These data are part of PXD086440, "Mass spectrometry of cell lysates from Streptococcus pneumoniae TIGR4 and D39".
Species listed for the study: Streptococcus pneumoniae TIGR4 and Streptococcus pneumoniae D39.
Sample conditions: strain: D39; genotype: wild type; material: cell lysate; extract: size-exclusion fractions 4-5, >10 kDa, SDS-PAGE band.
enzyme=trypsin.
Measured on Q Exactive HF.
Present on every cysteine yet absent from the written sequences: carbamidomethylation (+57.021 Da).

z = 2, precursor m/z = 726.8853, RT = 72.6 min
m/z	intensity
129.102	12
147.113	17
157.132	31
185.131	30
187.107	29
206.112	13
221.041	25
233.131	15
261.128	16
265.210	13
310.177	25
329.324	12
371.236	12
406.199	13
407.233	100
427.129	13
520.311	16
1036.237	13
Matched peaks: 147.113 is y1 +K | 310.177 is y2 +Y | 407.233 is y3 +P | 520.311 is y4 +L | 185.131 is b2 +LA | 129.102 is y1-H2O | 157.132 is a2 | 406.199 is int ELY
First choice: LADVEELYLPYK (0.90)
PTMs: none | Calculated monoisotopic mass: 1451.7548 Da | Measured neutral mass: 1451.756 Da | Order not shown by the fragments: L1-A2, D3-Y8